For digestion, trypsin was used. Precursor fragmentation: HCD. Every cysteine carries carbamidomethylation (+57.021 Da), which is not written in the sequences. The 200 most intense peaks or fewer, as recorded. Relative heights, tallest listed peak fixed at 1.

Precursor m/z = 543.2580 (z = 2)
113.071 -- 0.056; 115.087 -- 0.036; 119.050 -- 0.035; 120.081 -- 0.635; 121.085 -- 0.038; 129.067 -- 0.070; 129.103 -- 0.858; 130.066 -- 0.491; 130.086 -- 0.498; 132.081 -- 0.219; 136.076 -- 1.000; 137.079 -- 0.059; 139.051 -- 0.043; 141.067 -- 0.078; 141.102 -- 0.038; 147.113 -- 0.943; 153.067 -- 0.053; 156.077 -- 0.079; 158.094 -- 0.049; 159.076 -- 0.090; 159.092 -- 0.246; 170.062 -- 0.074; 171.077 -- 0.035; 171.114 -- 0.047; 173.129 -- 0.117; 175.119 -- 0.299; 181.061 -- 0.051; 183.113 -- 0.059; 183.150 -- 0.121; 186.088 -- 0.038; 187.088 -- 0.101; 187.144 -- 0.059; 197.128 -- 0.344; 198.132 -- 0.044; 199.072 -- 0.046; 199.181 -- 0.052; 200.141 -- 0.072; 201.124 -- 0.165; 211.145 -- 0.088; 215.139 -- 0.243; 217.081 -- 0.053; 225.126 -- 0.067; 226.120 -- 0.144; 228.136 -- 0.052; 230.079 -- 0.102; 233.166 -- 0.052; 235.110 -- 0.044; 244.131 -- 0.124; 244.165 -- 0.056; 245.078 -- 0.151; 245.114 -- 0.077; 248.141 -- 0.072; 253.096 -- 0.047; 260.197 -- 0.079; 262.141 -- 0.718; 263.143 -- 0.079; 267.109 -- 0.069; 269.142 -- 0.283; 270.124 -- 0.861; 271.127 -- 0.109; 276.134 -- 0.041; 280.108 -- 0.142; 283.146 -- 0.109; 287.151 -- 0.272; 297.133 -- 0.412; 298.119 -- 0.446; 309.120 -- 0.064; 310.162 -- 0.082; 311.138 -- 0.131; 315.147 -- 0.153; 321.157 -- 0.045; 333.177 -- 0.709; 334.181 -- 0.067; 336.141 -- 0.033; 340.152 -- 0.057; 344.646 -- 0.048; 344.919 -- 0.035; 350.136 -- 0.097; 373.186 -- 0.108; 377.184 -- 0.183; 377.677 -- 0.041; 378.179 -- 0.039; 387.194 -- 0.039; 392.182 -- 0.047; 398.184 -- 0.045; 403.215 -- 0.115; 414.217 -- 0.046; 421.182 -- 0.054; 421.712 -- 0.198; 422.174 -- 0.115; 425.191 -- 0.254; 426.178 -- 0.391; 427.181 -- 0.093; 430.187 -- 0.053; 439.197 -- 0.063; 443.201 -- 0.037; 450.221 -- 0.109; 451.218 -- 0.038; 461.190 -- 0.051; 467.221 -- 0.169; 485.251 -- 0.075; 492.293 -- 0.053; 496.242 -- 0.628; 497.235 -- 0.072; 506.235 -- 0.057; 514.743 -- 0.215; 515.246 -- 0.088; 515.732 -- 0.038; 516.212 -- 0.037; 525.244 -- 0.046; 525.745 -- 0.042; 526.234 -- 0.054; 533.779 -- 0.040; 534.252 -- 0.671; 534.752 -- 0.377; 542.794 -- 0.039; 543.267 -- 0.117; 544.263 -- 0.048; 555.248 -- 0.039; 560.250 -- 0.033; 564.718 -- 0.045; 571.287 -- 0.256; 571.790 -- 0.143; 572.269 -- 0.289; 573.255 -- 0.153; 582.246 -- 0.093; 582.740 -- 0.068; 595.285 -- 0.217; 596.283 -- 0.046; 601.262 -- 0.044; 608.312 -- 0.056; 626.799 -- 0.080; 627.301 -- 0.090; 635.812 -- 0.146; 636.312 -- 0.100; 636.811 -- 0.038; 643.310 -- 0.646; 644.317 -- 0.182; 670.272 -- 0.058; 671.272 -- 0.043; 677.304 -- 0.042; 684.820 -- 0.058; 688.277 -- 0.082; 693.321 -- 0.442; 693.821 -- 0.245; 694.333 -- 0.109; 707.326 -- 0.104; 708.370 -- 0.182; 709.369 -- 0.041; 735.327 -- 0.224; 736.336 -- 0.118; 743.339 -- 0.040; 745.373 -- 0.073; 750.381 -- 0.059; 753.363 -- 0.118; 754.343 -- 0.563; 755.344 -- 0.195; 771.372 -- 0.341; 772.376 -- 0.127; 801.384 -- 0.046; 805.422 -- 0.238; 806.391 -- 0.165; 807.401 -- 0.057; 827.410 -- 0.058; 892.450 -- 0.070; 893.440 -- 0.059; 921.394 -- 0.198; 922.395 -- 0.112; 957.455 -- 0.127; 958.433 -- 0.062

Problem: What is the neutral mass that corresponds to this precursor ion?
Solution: The calculation (m/z − 1.00728) × 2 returns 1084.501 Da.

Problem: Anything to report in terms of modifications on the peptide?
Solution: No, none to report.

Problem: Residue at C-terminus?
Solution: It is lysine (K).

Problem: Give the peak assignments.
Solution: 147.113 -> y_1; 262.141 -> y_2; 333.177 -> y_3; 496.242 -> y_4; 643.310 -> y_5; 771.372 -> y_6; 957.455 -> y_7; 315.147 -> b_2; 443.201 -> b_3; 129.103 -> y_1-H2O; 130.086 -> y_1-NH3; 244.131 -> y_2-H2O; 245.114 -> y_2-NH3; 753.363 -> y_6-H2O; 754.343 -> y_6-NH3; 377.184 -> y_6-H2O 2+; 377.677 -> y_6-NH3 2+; 297.133 -> b_2-H2O; 298.119 -> b_2-NH3; 425.191 -> b_3-H2O; 426.178 -> b_3-NH3; 572.269 -> b_4-H2O; 735.327 -> b_5-H2O; 921.394 -> b_7-H2O; 287.151 -> a_2; 534.252 -> precursor-H2O 2+; 235.110 -> YA internal; 248.141 -> QF-CO internal; 276.134 -> QF internal; 283.146 -> FY-CO internal; 311.138 -> FY internal; 350.136 -> YAD internal; 439.197 -> QFY internal; 120.081 -> imm F; 136.076 -> imm Y; 159.092 -> imm W; 121.085 -> imm F isotope; 137.079 -> imm Y isotope; 263.143 -> y_2 isotope; 334.181 -> y_3 isotope; 378.179 -> y_6-NH3 2+ isotope; 427.181 -> b_3-NH3 isotope; 534.752 -> precursor-H2O 2+ isotope; 644.317 -> y_5 isotope; 736.336 -> b_5-H2O isotope; 755.344 -> y_6-NH3 isotope; 772.376 -> y_6 isotope; 922.395 -> b_7-H2O isotope

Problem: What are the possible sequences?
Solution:
1) QWQFYADK [secure]

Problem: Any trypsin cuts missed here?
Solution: No.

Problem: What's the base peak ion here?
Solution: That peak, m/z 136.076, is imm Y: the immonium ion of tyrosine.

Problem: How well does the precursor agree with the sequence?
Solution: Using the theoretical m/z of 543.2562, one obtains an error of +3.4 ppm.